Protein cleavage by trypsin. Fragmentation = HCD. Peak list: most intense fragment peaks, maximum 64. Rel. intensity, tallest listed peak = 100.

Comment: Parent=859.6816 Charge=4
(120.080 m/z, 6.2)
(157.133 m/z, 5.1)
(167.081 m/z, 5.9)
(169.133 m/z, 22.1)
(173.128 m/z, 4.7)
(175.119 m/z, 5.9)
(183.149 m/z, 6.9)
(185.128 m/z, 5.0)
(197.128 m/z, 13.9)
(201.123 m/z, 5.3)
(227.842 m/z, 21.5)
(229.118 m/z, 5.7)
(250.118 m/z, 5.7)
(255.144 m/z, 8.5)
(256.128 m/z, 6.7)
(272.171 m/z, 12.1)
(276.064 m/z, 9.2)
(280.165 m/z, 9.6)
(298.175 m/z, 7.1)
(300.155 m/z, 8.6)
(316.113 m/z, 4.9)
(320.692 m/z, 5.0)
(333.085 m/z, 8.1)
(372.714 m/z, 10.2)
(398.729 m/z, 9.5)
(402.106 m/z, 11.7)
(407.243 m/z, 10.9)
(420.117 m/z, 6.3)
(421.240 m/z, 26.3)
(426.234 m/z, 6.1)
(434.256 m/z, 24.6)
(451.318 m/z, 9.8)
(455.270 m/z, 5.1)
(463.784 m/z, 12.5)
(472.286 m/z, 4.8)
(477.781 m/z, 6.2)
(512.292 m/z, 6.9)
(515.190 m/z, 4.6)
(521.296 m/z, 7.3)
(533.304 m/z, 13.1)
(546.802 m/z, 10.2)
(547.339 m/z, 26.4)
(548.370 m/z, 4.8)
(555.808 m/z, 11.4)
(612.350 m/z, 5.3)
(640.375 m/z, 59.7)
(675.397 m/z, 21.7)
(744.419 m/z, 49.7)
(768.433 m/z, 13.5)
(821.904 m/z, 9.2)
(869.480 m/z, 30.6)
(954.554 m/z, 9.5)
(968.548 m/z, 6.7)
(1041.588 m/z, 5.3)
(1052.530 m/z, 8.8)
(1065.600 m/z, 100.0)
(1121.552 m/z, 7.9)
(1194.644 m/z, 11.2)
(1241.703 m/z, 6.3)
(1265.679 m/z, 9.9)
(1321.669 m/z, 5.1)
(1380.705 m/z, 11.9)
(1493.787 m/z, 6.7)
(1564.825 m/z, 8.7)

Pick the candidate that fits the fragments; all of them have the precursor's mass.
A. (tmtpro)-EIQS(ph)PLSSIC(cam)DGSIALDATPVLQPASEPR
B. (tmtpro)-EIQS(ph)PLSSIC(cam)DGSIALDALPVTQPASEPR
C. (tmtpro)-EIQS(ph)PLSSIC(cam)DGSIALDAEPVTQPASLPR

Pick C, (tmtpro)-EIQS(ph)PLSSIC(cam)DGSIALDAEPVTQPASLPR.

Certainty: 99%
Matched peaks:
y1 175.119
y2 272.171
y4 472.286
y6 640.375
y6++ 320.692
y7 768.433
y8 869.480
y9 968.548
y10 1065.600
y10++ 533.304
y11 1194.644
y12 1265.679
y13 1380.705
y14 1493.787
y15 1564.825
b1 434.256
b2 547.339
b3 675.397
b6 1052.530
y2-NH3 255.144
b4-H3PO4 744.419
b6-H3PO4 954.554
b7-H3PO4 1041.588
b7-H2O 1121.552
b9-H3PO4 1241.703
b9-H2O 1321.669
int. IA-CO 157.133
int. PV-CO 169.133
int. LS-CO 173.128
int. IA 185.128
int. PV 197.128
int. LS 201.123
int. LD 229.118
int. PAS 256.128
int. C(cam)D 276.064
int. PLS-H2O 280.165
int. PLS 298.175
int. ALD 300.155
int. DAE 316.113
int. C(cam)DG 333.085
int. C(cam)DGS 420.117
int. PVTQ 426.234